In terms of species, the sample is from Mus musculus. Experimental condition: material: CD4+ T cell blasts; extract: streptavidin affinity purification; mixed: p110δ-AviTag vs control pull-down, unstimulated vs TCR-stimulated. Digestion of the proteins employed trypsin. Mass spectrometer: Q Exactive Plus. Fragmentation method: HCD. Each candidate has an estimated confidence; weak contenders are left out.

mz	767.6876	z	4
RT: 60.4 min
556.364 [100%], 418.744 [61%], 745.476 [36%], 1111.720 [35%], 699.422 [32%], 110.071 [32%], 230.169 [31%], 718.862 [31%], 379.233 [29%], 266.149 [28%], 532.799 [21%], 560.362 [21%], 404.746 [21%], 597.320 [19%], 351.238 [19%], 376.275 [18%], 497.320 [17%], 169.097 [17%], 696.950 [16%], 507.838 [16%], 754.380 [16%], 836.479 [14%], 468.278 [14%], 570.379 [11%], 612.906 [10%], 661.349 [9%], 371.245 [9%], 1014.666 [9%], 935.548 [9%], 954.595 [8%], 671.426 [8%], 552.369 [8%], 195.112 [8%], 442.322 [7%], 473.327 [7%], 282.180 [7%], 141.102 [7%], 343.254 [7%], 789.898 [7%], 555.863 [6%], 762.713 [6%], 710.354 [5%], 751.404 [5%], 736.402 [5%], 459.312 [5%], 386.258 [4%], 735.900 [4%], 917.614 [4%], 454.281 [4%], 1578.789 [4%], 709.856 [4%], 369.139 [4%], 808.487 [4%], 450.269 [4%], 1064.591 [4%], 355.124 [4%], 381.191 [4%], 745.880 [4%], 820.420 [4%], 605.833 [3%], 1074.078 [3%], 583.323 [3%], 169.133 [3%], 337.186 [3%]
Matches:
1. [TMT6plex]-LVQEHVEEQDAAPPALPPK[TMT6plex]PSK[TMT6plex] (99%)
Modifications: a TMT 6/10/11-plex tag on the N-terminus, a TMT 6/10/11-plex tag on K19 and a TMT 6/10/11-plex tag on K22
Molecular formula: C130[13C]12H230N31[15N]3O40
Error: -3.6 ppm
Explained intensity: 86%
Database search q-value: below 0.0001
Precursor neutral mass: 3066.721 Da
Assignments: y1 +K[TMT6plex] 376.275, y3 +PS 560.362, y4 +K[TMT6plex] 917.614, y4 2+ 459.312, y5 +P 1014.666, y5 2+ 507.838, y6 +P 1111.720, y6 2+ 556.364, y6 3+ 371.245, y7 2+ +L 612.906, y9 2+ +PA 696.950, y10 2+ +P 745.476, y10 3+ 497.320, b1 +[TMT6plex]-L 343.254, b2 +V 442.322, b3 +Q 570.379, b4 +E 699.422, b5 +H 836.479, b5 2+ 418.744, b6 +V 935.548, b6 2+ 468.278, b7 +E 1064.591, b7 2+ 532.799, b8 2+ +E 597.320, b9 2+ +Q 661.349, b10 2+ +D 718.862, b11 2+ +A 754.380, b12 +A 1578.789, b12 2+ 789.898, b3-H2O 552.369, b10-H2O 2+ 709.856, b10-NH3 2+ 710.354, a4 671.426, a5 808.487, int AP-CO 141.102, int AP 169.097, int PP 195.112, int APP 266.149, int PAL 282.180, int AAPP 337.186, int PPAL 379.233, immonium H 110.071, tag ion 230.169